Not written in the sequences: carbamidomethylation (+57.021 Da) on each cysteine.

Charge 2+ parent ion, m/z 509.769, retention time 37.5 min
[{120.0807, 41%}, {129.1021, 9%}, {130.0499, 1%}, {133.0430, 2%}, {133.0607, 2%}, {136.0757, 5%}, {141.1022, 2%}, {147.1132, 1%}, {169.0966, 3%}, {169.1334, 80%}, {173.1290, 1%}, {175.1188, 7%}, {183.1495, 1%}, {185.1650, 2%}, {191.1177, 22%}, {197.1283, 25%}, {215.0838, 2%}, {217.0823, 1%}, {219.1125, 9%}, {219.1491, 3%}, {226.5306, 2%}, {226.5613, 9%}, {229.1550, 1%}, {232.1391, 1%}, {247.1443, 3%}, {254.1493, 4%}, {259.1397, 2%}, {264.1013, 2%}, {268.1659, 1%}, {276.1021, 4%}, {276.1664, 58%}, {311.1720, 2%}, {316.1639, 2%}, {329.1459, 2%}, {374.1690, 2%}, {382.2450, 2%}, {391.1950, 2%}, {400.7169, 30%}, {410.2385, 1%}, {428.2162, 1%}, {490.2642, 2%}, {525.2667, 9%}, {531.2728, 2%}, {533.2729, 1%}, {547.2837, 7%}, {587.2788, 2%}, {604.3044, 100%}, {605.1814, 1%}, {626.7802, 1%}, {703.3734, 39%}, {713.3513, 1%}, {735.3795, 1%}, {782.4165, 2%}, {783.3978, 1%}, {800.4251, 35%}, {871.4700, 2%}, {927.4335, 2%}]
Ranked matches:
- FAPVGGVDTR - 0.99
Theoretical neutral mass: 1017.5243 Da | Cleavages seen: 9 of 9 | Protein match: M42 family peptidase (CBS1_04250, A0ABX5QRI4) | Position in protein: 81-90 | Species: Fervidobacterium changbaicum | Neutral mass: 1017.523 Da | Specificity: one end was not made by the enzyme | Order taken from the database: none
Fragment ions: y6 = 604.3044, internal PV-28 = 169.1334, y2 = 276.1664, immonium F = 120.0807, y7 = 703.3734, y8 = 800.4251, y8(2+) = 400.7169, internal PV = 197.1283, a2 = 191.1177, b2 = 219.1125, internal PVGGVD = 525.2667, y1 = 175.1188, y5 = 547.2837, internal PVG = 254.1493, internal AP = 169.0966, y6-17 = 587.2788, internal GGVD = 329.1459, b3 = 316.1639, internal AP-28 = 141.1022, y8-18 = 782.4165, y3 = 391.1950, internal PVGG = 311.1720, y4 = 490.2642, y2-17 = 259.1397, y3-17 = 374.1690, y9 = 871.4700, y8-17 = 783.3978, internal DT = 217.0823, internal APV = 268.1659, internal PVGGV = 410.2385

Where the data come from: Sample origin: Fervidobacterium changbaicum. Sample conditions: strain: CBS-1; genome: CP026721. Digested with trypsin. These spectra were measured on Orbitrap Exploris 480.